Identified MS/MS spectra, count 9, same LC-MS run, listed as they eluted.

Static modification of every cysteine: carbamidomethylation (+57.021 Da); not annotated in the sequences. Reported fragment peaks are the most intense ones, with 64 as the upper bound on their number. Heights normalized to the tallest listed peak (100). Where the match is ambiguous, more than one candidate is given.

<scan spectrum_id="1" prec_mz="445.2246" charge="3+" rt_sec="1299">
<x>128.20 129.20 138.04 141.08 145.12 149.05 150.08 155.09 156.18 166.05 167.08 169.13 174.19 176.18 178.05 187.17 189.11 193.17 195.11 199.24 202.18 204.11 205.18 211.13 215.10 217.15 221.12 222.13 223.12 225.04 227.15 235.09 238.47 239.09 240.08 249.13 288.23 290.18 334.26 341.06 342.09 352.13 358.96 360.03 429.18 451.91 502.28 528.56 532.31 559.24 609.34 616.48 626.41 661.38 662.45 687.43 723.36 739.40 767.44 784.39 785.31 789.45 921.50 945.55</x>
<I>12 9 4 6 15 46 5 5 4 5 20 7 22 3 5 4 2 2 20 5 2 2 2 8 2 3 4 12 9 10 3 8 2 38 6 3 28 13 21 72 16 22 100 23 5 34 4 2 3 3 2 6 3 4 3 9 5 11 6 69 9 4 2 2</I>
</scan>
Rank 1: TASEGVKEEDIR [90%]
Error: -0.1 ppm | Explained intensity: 32% | Bond coverage: 6 of 11 | Protein match: Ribonuclease E (rne, A0R152)
Peak assignments: 145.12 -> a(2) | 155.09 -> b(2)-H2O | 195.11 -> b(4)++ | 288.23 -> y(2) | 358.96 -> y(9)+++ | 532.31 -> y(4) | 661.38 -> y(5) | 784.39 -> b(8)-H2O | 785.31 -> b(8)-H2O isotope | 789.45 -> y(6) | 945.55 -> y(8)

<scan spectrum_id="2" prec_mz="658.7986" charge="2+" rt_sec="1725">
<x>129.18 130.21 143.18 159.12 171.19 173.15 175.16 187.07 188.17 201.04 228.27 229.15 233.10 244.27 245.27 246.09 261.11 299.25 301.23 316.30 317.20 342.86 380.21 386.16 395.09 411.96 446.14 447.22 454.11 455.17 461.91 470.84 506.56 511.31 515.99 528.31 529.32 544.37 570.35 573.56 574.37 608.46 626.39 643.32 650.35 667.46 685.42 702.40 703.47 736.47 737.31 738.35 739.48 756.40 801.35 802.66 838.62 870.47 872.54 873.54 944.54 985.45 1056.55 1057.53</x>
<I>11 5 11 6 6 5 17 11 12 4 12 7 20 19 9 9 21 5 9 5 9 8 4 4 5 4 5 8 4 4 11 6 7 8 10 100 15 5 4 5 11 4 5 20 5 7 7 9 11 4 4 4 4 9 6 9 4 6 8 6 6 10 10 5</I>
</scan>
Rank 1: MEADNIDPQQR [99%]
Error: -0.0 ppm | Explained intensity: 43% | Bond coverage: 7 of 10
Peak assignments: 175.16 -> y(1) | 233.10 -> a(2) | 261.11 -> b(2) | 447.22 -> b(4) | 511.31 -> y(4)-NH3 | 528.31 -> y(4) | 529.32 -> y(4) isotope | 626.39 -> y(5)-NH3 | 643.32 -> y(5) | 738.35 -> y(6)-H2O | 756.40 -> y(6) | 870.47 -> y(7) | 985.45 -> y(8) | 1056.55 -> y(9) | 1057.53 -> y(9) isotope

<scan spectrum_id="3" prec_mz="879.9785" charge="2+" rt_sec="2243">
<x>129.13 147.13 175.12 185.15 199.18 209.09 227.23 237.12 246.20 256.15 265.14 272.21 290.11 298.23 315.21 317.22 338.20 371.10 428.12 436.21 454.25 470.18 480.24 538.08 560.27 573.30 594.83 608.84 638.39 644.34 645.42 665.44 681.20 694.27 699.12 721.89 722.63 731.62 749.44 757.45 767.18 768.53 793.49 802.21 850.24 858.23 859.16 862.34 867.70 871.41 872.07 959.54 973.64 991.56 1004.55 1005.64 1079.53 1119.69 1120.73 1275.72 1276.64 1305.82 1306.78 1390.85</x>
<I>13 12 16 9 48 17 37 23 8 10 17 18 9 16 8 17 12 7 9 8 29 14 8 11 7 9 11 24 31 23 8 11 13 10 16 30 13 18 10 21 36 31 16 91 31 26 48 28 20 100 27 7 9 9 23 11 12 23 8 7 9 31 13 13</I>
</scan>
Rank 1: LLAADGVDHVSAGVHAVK [99%]
Error: +0.0 ppm | Explained intensity: 47% | Bond coverage: 12 of 17 | Protein match: Modulator of DNA gyrase (MSMEG_4464, A0R0P9)
Peak assignments: 129.13 -> y(1)-H2O | 147.13 -> y(1) | 199.18 -> a(2) | 209.09 -> b(2)-H2O | 227.23 -> b(2) | 246.20 -> y(2) | 298.23 -> b(3) | 317.22 -> y(3) | 436.21 -> y(4)-H2O | 454.25 -> y(4) | 560.27 -> y(11)++ | 638.39 -> y(13)++ | 731.62 -> y(15)++ | 767.18 -> y(16)++ | 768.53 -> y(8) | 867.70 -> y(9) | 871.41 -> parent-H2O++ | 973.64 -> b(10)-H2O | 991.56 -> b(10) | 1004.55 -> y(10) | 1005.64 -> y(10) isotope | 1119.69 -> y(11) | 1120.73 -> y(11) isotope | 1275.72 -> y(13) | 1305.82 -> b(14) | 1306.78 -> b(14) isotope | 1390.85 -> y(14)

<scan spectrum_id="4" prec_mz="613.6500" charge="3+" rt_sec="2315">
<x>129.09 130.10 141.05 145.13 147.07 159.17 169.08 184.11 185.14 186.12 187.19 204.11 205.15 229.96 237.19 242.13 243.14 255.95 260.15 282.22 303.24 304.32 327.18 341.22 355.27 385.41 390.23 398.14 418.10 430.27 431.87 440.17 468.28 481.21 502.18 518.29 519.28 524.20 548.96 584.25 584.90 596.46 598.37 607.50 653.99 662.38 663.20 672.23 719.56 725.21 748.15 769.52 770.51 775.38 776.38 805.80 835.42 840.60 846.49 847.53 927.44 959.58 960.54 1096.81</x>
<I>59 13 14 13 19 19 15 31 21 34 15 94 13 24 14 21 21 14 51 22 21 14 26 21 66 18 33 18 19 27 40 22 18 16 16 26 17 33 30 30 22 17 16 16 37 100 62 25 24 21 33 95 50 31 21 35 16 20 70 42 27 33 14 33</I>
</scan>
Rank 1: AGTDGNQVHLALGSGASVGK [99%]
Error: -0.0 ppm | Explained intensity: 39% | Bond coverage: 15 of 19 | Protein match: Beta sliding clamp (dnaN, A0QND6)
Peak assignments: 129.09 -> b(2) | 147.07 -> y(1) | 186.12 -> y(2)-H2O | 204.11 -> y(2) | 303.24 -> y(3) | 327.18 -> b(4)-H2O | 390.23 -> y(4) | 518.29 -> y(6) | 548.96 -> y(12)++ | 598.37 -> y(13)++ | 662.38 -> y(8) | 719.56 -> y(15)++ | 748.15 -> y(16)++ | 775.38 -> y(9) | 805.80 -> y(17)++ | 846.49 -> y(10) | 847.53 -> y(10) isotope | 959.58 -> y(11) | 960.54 -> y(11) isotope

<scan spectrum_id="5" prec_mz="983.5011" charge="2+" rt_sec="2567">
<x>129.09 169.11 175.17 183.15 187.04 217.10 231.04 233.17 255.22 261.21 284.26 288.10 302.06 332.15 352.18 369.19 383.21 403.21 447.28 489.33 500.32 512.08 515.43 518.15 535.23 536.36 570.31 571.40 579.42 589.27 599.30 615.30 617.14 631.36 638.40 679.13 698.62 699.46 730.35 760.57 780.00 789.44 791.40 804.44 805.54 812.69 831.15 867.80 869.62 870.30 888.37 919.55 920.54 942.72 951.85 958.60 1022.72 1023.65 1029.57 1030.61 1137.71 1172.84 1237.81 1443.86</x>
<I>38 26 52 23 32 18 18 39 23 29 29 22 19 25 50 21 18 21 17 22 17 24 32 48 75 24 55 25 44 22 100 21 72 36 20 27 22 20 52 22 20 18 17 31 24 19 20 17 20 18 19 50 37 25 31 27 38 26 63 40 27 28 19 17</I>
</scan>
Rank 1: VDDTDAIVDPVKVPM(+15.99)AHK [90%]
Error: -0.0 ppm | Explained intensity: 29% | Bond coverage: 7 of 17 | Protein match: glycogen phosphorylase (MSMEG_4915, A0R1Y2)
Peak assignments: 129.09 -> y(1)-H2O | 187.04 -> a(2) | 284.26 -> y(2) | 302.06 -> a(3) | 403.21 -> a(4) | 512.08 -> y(9)++ | 518.15 -> a(5) | 589.27 -> a(6) | 599.30 -> y(5) | 617.14 -> b(6) | 698.62 -> y(6) | 730.35 -> b(7) | 1022.72 -> y(9) | 1023.65 -> y(9) isotope | 1137.71 -> y(10)

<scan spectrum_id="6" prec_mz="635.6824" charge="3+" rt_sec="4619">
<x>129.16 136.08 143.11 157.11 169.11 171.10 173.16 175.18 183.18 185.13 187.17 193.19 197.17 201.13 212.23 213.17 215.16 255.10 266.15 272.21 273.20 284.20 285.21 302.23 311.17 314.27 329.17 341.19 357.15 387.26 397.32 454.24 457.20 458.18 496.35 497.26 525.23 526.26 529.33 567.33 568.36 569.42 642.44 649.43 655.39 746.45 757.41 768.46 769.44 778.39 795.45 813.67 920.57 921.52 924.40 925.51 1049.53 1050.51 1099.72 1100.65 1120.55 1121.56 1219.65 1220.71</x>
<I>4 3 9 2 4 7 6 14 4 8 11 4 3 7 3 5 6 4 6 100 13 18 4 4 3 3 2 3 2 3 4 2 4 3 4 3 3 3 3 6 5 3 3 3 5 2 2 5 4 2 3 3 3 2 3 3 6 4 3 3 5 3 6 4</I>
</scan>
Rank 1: ISTIVASAIEYEIKDPR [99%]
Error: -0.1 ppm | Explained intensity: 51% | Bond coverage: 8 of 16 | Protein match: Ribosome-binding factor A (rbfA, A0QVM8)
Peak assignments: 136.08 -> imm(Y) | 157.11 -> y(1)-H2O | 173.16 -> a(2) | 175.18 -> y(1) | 183.18 -> b(2)-H2O | 185.13 -> y(3)-H2O++ | 201.13 -> b(2) | 272.21 -> y(2) | 284.20 -> b(3)-H2O | 302.23 -> b(3) | 387.26 -> y(3) | 397.32 -> b(4)-H2O | 496.35 -> b(5)-H2O | 567.33 -> b(6)-H2O | 757.41 -> y(6) | 920.57 -> y(7) | 1049.53 -> y(8) | 1050.51 -> y(8) isotope

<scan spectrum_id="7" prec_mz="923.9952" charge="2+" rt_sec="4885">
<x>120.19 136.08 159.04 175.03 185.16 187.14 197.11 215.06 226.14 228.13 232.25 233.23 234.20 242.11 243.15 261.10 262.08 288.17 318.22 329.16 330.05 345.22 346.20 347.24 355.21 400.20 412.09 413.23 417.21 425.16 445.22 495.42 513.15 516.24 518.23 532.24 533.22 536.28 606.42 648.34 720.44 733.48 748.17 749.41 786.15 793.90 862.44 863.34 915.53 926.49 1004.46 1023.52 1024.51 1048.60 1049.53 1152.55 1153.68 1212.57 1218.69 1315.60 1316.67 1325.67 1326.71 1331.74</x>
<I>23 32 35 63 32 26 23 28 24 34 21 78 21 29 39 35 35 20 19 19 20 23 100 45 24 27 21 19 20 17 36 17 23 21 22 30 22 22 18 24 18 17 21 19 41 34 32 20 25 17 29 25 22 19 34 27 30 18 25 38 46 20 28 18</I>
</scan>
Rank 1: VVM(+15.99)VALTLAAGDTELAEK [90%]
Error: +0.0 ppm | Explained intensity: 21% | Bond coverage: 7 of 17 | Protein match: Ribonucleoside-diphosphate reductase subunit alpha 1 (nrdE1, P0CG99)
Peak assignments: 318.22 -> a(3) | 329.16 -> y(3)-H2O or b(3)-NH3 | 346.20 -> b(3) | 347.24 -> y(3) | 417.21 -> a(4) | 445.22 -> b(4) | 516.24 -> b(5) | 862.44 -> y(8) | 863.34 -> y(8) isotope | 1004.46 -> y(10) | 1218.69 -> y(12) | 1331.74 -> y(13)

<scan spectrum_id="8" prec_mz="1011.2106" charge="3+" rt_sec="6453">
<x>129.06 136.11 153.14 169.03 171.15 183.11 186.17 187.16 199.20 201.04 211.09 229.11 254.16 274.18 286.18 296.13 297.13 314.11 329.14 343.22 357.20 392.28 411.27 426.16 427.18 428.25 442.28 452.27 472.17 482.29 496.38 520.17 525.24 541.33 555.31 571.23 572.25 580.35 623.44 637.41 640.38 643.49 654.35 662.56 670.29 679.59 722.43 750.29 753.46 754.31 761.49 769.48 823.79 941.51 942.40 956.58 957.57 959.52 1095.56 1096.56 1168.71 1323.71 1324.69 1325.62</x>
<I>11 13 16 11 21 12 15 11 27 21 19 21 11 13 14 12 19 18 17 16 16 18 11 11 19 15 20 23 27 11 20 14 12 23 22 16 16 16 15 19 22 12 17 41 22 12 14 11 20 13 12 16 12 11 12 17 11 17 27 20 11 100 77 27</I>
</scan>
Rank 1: VVLDNVFATPLLQQGIPMGADVVVYSGTK [90%]
Error: -0.0 ppm | Explained intensity: 42% | Bond coverage: 11 of 28 | Protein match: O-succinylhomoserine sulfhydrylase (metZ, I7FEA6)
Peak assignments: 136.11 -> imm(Y) | 153.14 -> y(3)++ | 171.15 -> a(2) | 199.20 -> b(2) | 392.28 -> y(4) | 541.33 -> b(5) | 555.31 -> y(5) | 640.38 -> b(6) | 654.35 -> y(6) | 662.56 -> y(13)++ | 753.46 -> y(7) | 769.48 -> b(7)-H2O | 941.51 -> b(9)-H2O | 959.52 -> b(9) | 1095.56 -> y(11) | 1096.56 -> y(11) isotope | 1323.71 -> y(13) | 1324.69 -> y(13) isotope

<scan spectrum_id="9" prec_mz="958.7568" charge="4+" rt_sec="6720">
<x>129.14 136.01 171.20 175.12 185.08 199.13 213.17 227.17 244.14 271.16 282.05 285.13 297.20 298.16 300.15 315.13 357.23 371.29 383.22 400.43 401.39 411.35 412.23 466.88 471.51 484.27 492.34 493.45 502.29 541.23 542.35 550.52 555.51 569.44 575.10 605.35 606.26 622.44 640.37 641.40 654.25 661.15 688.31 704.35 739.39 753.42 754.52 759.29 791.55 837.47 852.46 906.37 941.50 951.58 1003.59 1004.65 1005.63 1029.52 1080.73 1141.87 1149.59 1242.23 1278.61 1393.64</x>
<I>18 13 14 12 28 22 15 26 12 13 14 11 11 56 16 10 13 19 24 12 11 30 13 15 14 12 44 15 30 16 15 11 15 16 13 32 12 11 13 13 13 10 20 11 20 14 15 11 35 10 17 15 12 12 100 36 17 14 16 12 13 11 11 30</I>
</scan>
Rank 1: VVGDLALALVGAGITAEEFAEDPAKYDIPDSVIGFLR [90%]
Error: -0.0 ppm | Explained intensity: 43% | Bond coverage: 15 of 36 | Protein match: Pyruvate carboxylase (pca, I7G857)
Peak assignments: 136.01 -> imm(Y) | 171.20 -> a(2) | 175.12 -> y(1) | 199.13 -> b(2) | 271.16 -> y(2)-NH3 | 371.29 -> b(4) | 484.27 -> b(5) | 492.34 -> y(4) | 493.45 -> y(4) isotope | 502.29 -> y(9)++ | 555.51 -> b(6) | 605.35 -> y(5) | 606.26 -> y(5) isotope | 704.35 -> y(6) | 739.39 -> b(8) | 791.55 -> y(7) | 852.46 -> b(9) | 906.37 -> y(8) | 951.58 -> b(10) | 1003.59 -> y(9) | 1004.65 -> y(9) isotope | 1141.87 -> y(20)++

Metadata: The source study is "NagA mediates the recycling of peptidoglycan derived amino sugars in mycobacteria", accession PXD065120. This sample is of Mycolicibacterium smegmatis origin. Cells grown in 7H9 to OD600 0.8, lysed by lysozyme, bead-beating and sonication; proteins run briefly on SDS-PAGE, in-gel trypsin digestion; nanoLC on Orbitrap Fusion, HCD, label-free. Conditions of this sample: material: whole cells; medium: Middlebrook 7H9; time: mid-exponential phase (OD600 0.8); genotype: wild type. Digestion of the proteins employed trypsin. The instrument used was Orbitrap Fusion. Fragment m/z values are accurate only to about 0.5.